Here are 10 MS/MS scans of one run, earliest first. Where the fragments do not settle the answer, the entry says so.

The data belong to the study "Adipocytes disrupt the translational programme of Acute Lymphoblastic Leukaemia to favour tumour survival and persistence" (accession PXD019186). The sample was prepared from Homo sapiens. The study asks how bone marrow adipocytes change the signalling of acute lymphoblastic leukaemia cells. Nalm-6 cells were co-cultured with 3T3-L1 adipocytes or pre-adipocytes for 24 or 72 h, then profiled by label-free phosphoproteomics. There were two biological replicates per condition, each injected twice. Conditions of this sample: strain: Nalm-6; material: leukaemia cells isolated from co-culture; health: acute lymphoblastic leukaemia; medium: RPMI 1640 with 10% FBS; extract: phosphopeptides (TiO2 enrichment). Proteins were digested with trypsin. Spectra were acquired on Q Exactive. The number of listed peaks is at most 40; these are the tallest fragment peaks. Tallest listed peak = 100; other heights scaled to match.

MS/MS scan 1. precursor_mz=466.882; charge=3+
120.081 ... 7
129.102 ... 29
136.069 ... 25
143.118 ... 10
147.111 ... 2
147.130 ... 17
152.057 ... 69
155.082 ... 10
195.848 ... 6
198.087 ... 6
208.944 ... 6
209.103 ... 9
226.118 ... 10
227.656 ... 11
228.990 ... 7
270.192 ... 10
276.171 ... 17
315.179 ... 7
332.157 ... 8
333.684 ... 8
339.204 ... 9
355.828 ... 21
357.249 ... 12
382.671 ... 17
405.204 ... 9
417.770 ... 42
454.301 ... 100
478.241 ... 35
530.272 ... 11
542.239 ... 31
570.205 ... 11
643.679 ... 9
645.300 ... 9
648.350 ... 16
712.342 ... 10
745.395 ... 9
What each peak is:
  147.111 y1
  357.249 y3
  454.301 y4
  227.656 y4^2+
  276.171 b2
  129.102 y1-H2O
  530.272 b6-H3PO4
  645.300 b7-H3PO4
  120.081 immonium F
Proposed sequence: KFS(+79.97)AGGDSDPPLK
Match probability: 0.80
Not ruled out: KFSAGGDS(+79.97)DPPLK - 0.20
The site of the modification is ambiguous.

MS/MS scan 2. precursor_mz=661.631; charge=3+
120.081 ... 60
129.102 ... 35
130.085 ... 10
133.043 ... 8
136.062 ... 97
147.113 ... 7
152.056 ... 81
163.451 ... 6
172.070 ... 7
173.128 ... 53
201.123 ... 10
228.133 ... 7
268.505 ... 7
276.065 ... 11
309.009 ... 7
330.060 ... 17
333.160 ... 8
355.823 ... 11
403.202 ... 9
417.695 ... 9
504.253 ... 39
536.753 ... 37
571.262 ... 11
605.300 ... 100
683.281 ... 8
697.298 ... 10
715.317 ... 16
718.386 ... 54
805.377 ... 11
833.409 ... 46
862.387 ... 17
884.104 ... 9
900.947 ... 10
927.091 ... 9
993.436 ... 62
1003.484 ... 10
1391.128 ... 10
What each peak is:
  403.202 y3
  504.253 y4
  605.300 y5
  718.386 y6
  833.409 y7
  993.436 y8
  571.262 b5
  715.317 b7
  862.387 b8
  697.298 b7-H2O
  276.065 int. C(+57.02)D
  120.081 immonium F
  133.043 immonium C(cam)
Proposed sequence: FSHQASGFQC(+57.02)DLTTNNR
Match probability: 0.99
Calculated mass: 1981.8701 Da; Matched intensity: 48%; Bonds covered: 9 of 16; Residues the ladder does not order: F1-A5, S6-G7, N15-R17

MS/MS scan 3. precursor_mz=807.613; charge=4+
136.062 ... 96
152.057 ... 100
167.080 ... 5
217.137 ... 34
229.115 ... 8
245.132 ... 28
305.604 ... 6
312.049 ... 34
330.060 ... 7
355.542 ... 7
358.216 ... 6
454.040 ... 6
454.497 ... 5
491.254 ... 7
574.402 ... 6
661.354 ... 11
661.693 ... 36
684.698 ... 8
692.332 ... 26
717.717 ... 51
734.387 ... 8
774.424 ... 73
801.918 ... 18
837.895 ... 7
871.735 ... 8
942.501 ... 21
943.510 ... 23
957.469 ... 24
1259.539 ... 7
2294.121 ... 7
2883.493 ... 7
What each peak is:
  491.254 y5
  692.332 y7
  245.132 b2
  358.216 b3
  217.137 a2
Proposed sequence: MLLAAGSAASGNNHRDDDTASVTS(+79.97)LNSSATGR
Match probability: 0.20
Not ruled out: MLLAAGSAASGNNHRDDDTASVT(+79.97)SLNSSATGR - 0.15; MLLAAGSAASGNNHRDDDTAS(+79.97)VTSLNSSATGR - 0.10; MLLAAGS(+79.97)AASGNNHRDDDTASVTSLNSSATGR - 0.05
The site of the modification is ambiguous.

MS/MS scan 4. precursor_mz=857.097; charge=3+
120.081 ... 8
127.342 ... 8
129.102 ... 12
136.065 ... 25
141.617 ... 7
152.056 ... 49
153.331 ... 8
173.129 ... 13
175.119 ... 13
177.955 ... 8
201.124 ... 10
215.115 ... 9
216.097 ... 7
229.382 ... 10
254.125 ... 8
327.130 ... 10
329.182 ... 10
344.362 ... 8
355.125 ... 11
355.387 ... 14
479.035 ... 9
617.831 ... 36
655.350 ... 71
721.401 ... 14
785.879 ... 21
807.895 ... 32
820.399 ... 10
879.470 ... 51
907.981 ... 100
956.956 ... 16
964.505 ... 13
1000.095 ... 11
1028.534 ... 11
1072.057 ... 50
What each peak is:
  175.119 y1
  655.350 y6
  956.956 y18^2+
  201.124 b2
  329.182 b3
  617.831 y12-H3PO4^2+
  879.470 y17-H3PO4^2+
  907.981 y18-H3PO4^2+
  1072.057 y21-H3PO4^2+
  173.129 a2
  216.097 int. QS
Proposed sequence: TVQSQIGPPLTDSRPLGS(+79.97)PPNATR
Match probability: 0.80
Not ruled out: TVQSQIGPPLTDS(+79.97)RPLGSPPNATR - 0.10
The site of the modification is ambiguous.

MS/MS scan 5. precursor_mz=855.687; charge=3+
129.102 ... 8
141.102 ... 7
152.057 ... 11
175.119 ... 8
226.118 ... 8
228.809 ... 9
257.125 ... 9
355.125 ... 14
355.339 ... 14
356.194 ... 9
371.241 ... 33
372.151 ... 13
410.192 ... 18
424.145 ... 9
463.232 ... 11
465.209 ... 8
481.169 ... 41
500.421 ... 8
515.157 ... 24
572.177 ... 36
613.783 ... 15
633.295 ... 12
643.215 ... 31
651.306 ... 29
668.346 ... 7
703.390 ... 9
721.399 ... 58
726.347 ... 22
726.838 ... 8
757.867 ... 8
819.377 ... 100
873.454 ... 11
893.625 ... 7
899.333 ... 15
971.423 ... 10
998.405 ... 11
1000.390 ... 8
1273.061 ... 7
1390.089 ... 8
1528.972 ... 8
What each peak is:
  175.119 y1
  371.241 y3
  819.377 y7
  410.192 y7^2+
  1000.390 y8
  355.125 b3
  515.157 b4
  572.177 b5
  643.215 b6
  899.333 b8
  998.405 b9
  721.399 y7-H3PO4
  226.118 int. PAG
  257.125 int. QQ
  356.194 int. QQV
Proposed sequence: (-17.03)-QENC(+57.02)GAQQVPAGPGTST(+79.97)PPSS(+79.97)PVR
Match probability: 0.70
Not ruled out: (-17.03)-QENC(+57.02)GAQQVPAGPGTST(+79.97)PPS(+79.97)SPVR - 0.10; (-17.03)-QENC(+57.02)GAQQVPAGPGT(+79.97)STPPSS(+79.97)PVR - 0.05
The site of the modification is ambiguous.

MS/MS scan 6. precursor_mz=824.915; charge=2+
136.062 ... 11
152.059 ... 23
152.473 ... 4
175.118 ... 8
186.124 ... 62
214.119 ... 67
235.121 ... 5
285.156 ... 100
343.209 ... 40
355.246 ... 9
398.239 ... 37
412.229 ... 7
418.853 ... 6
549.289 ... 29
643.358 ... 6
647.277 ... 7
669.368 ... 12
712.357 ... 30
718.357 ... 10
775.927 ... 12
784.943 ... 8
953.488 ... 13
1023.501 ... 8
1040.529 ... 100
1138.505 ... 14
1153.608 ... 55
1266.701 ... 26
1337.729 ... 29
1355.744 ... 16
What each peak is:
  175.118 y1
  343.209 y3
  1138.505 y9
  718.357 y12^2+
  214.119 b2
  285.156 b3
  398.239 b4
  412.229 y4-H3PO4
  549.289 y5-H3PO4
  712.357 y6-H3PO4
  953.488 y8-H3PO4
  1040.529 y9-H3PO4
  1153.608 y10-H3PO4
  1266.701 y11-H3PO4
  1337.729 y12-H3PO4
  669.368 y12-H3PO4^2+
  186.124 a2
  775.927 p-H3PO4^2+
Proposed sequence: NVALLSQLYHS(+79.97)PAR
Match probability: 0.99
Calculated mass: 1647.8134 Da; Matched intensity: 86%; Bonds covered: 6 of 13; Residues the ladder does not order: N1-V2, S6-S11, P12-A13

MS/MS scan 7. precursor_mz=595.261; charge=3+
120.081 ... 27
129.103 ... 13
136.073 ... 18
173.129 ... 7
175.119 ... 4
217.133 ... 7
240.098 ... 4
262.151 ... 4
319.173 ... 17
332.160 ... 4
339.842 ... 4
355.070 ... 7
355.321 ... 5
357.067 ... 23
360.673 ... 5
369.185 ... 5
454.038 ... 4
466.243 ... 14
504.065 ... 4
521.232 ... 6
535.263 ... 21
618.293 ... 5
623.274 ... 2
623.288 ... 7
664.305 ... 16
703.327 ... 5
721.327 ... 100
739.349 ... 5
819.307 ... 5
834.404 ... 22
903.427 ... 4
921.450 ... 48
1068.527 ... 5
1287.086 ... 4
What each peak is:
  175.119 y1
  262.151 y2
  319.173 y3
  466.243 y4
  819.307 y7
  521.232 b4
  618.293 b5
  535.263 y5-H3PO4
  664.305 y6-H3PO4
  721.327 y7-H3PO4
  834.404 y8-H3PO4
  921.450 y9-H3PO4
  1068.527 y10-H3PO4
  623.274 y11-H2O^2+
  332.160 int. PFS
  120.081 immonium F
Proposed sequence: YKDNPFSLGES(+79.97)FGSR
Match probability: 0.99
Calculated mass: 1782.7614 Da; Matched intensity: 69%; Bonds covered: 7 of 14; Residues the ladder does not order: Y1-N4, F6-L8, G9-S11

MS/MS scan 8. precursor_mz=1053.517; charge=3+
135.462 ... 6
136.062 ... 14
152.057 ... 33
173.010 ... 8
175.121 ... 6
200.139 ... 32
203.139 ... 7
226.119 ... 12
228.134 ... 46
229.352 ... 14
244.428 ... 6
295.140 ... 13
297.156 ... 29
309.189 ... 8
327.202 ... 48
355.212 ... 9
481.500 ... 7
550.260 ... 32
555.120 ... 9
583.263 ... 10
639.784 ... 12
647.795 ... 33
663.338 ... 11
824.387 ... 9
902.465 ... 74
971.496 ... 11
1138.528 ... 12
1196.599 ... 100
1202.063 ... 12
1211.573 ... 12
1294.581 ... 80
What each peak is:
  175.121 y1
  550.260 y5
  663.338 y6
  902.465 y9
  1294.581 y12
  647.795 y12^2+
  228.134 b2
  327.202 b3
  971.496 y10-H3PO4
  1196.599 y12-H3PO4
  309.189 b3-H2O
  200.139 a2
  226.119 int. PQ
  297.156 int. PAQ
Proposed sequence: NLVPTTPGESTAPAQVSTLPQS(+79.97)PAALSSSNR
Match probability: 0.90
Calculated mass: 3157.5293 Da; Matched intensity: 73%; Bonds covered: 7 of 30; Residues the ladder does not order: N1-L2, P4-L19, P20-S22, P23-A25, S27-N30

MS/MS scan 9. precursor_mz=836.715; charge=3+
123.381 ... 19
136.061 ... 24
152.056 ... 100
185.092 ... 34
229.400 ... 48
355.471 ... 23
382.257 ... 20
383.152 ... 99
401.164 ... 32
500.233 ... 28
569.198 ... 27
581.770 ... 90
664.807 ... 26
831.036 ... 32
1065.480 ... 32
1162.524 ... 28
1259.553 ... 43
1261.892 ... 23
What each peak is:
  1065.480 y10
  1162.524 y11
  581.770 y11^2+
  185.092 b2
  401.164 b4
  500.233 b5
  664.807 y13-H3PO4^2+
  383.152 b4-H2O
  831.036 p-NH3^3+
Proposed sequence: (+42.01)-AASEVAGVVANAPS(+79.97)PPESSSLC(+57.02)ASK
Match probability: 0.90
Calculated mass: 2507.1251 Da; Matched intensity: 55%; Bonds covered: 5 of 24; Residues the ladder does not order: A1-A2, S3-E4, A6-S14, P16-K25

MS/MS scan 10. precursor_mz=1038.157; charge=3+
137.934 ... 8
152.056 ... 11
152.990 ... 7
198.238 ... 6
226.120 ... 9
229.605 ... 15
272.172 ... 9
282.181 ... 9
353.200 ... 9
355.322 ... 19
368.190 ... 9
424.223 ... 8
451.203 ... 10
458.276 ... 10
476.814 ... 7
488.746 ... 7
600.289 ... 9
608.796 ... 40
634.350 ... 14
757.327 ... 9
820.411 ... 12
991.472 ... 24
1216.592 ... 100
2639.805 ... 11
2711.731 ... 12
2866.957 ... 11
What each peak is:
  634.350 y6
  820.411 y8
  991.472 y10
  1216.592 y12
  608.796 y12^2+
  458.276 y4-H2O
  600.289 y12-NH3^2+
  282.181 b3-H2O
  226.120 int. PQ
Proposed sequence: LSVFQQGVDQGLSLS(+79.97)QEPQGNADASSLTR
Match probability: 0.20
Not ruled out: LSVFQQGVDQGLS(+79.97)LSQEPQGNADASSLTR - 0.20; LS(+79.97)VFQQGVDQGLSLSQEPQGNADASSLTR - 0.20
The site of the modification is ambiguous.